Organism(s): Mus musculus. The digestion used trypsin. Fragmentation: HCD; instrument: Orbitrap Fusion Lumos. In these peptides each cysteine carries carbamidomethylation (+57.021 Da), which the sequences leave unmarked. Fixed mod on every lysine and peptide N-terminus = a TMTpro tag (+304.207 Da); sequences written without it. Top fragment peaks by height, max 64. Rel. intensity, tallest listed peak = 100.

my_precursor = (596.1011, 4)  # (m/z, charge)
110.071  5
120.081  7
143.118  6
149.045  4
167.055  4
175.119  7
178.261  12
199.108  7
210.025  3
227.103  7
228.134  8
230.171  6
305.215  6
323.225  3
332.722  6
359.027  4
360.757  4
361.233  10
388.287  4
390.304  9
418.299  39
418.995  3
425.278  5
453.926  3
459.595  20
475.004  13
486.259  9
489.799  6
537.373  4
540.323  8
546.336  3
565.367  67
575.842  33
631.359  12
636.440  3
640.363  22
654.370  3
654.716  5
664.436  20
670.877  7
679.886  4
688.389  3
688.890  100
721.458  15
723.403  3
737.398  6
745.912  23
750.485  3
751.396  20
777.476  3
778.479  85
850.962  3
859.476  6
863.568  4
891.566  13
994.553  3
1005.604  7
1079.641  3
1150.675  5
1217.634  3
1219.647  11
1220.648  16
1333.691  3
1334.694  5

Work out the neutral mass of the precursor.
2380.375 Da, the result of (m/z minus 1.00728) times 4.

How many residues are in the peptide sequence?
The peptide has 16 residues.

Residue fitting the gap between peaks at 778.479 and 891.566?
The spacing comes out at 113.087. That corresponds to leucine or isoleucine (L/I), residue mass 113.084.

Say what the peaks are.
175.119 y1, 360.757 y3++, 425.278 y4++, 489.799 y5++, 1079.641 y6, 540.323 y6++, 1150.675 y7, 575.842 y7++, 640.363 y8++, 688.890 y9++, 459.595 y9+++, 745.912 y10++, 859.476 y13++, 418.299 b1, 565.367 b2, 664.436 b3, 721.458 b4, 778.479 b5, 891.566 b6, 1005.604 b7, 631.359 y8-H2O++, 679.886 y9-H2O++, 737.398 y10-NH3++, 850.962 y13-NH3++, 390.304 a1, 537.373 a2, 636.440 a3, 750.485 a5, 863.568 a6, 199.108 internal-PE-CO, 227.103 internal-PE, 228.134 internal-LN, 120.081 F immonium, 305.215 tag ion

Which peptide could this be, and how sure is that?
  IFVGGLNPEATEEKIR (0.99)

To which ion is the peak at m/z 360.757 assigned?
The peak at m/z 360.757 comes from y3++, that is, the last 3 residues (KIR), charge 2+.

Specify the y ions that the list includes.
y1, y3, y4, y5, y6, y7, y8, y9, y10 and y13.

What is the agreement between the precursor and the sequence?
Theory gives m/z 596.0976; the error is then +5.9 ppm.